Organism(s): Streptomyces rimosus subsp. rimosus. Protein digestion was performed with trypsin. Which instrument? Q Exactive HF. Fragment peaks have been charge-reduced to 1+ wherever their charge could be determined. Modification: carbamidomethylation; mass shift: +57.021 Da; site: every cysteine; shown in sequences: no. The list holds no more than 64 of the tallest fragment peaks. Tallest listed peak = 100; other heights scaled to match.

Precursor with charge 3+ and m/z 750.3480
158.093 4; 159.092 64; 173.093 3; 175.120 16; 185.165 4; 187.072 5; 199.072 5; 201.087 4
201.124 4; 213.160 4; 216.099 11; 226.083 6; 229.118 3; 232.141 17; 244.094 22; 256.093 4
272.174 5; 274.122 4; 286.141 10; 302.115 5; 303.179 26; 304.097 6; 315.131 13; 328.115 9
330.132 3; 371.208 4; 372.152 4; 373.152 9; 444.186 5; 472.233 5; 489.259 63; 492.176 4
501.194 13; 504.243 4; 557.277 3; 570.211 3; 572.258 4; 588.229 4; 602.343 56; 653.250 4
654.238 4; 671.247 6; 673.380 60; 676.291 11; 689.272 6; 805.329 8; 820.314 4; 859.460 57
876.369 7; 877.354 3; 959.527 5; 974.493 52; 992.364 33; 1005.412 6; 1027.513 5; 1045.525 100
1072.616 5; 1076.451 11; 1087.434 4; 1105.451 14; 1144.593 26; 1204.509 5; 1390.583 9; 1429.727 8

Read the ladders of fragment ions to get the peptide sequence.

The precursor at m/z 750.3480, charge 3+, has a neutral mass of 2248.022 Da.

y series, reading in from the C-terminus, initial value water plus a proton (19.018):
y1 175.120: +156.102 = R
y2 232.141: +57.021 = G
y3 303.179: +71.038 = A
y4 489.259: +186.080 = W
y5 602.343: +113.084 = L/I
y6 673.380: +71.037 = A
y7 859.460: +186.080 = W
y8 974.493: +115.033 = D
y9 1045.525: +71.032 = A
y10 1144.593: +99.068 = V
y? 1429.727: +285.134 = perhaps E + R, or V + W (order unknown)
How far from the last y ion to MH+? 819.30 = a gap, not read here

Reading from the N-terminal end, the b series starts at a proton (1.007):
b2 244.094: +243.087 = perhaps D + Q, or E + N, or G + W (order unknown)
b3 315.131: +71.037 = A
b4 372.152: +57.021 = G
b5 501.194: +129.042 = E
b6 588.229: +87.035 = S
b7 689.272: +101.043 = T
b8 820.314: +131.042 = M
b10 992.364: +172.050 = perhaps D + G (order unknown)
b11 1105.451: +113.087 = L/I
b12 1204.509: +99.058 = V
b? 1390.583: +186.074 = perhaps W, or A + D, or E + G (order unknown)

These singly charged ions give only part of the sequence: (243.087 Da)AGESTM(172.050 Da)LVADWALWAGR. L is written for L/I.

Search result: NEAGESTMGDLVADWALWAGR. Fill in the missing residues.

243.087: NE, 243.086 by calculation
172.050: GD, 172.048 by calculation
Whole peptide: calculated 2248.022 Da, measured 2248.022.

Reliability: 99%
Matched peaks: 175.120 y1, 232.141 y2, 303.179 y3, 489.259 y4, 602.343 y5, 673.380 y6, 859.460 y7, 974.493 y8, 1045.525 y9, 1144.593 y10, 1429.727 y13, 244.094 b2, 315.131 b3, 372.152 b4, 501.194 b5, 588.229 b6, 689.272 b7, 820.314 b8, 992.364 b10, 1105.451 b11, 1204.509 b12, 1390.583 b14, 158.093 y1-NH3, 472.233 y4-NH3, 1027.513 y9-H2O, 226.083 b2-H2O, 1087.434 b11-H2O, 216.099 a2, 173.093 int. EA-CO, 185.165 int. LV-CO, 187.072 int. GE, 201.087 int. EA, 201.124 int. DL-CO, 213.160 int. LV, 229.118 int. DL, 274.122 int. DW-CO, 286.141 int. GDL, 302.115 int. DW, 304.097 int. MGD, 371.208 int. WAL, 373.152 int. ADW, 444.186 int. ADWA, 159.092 Imm-W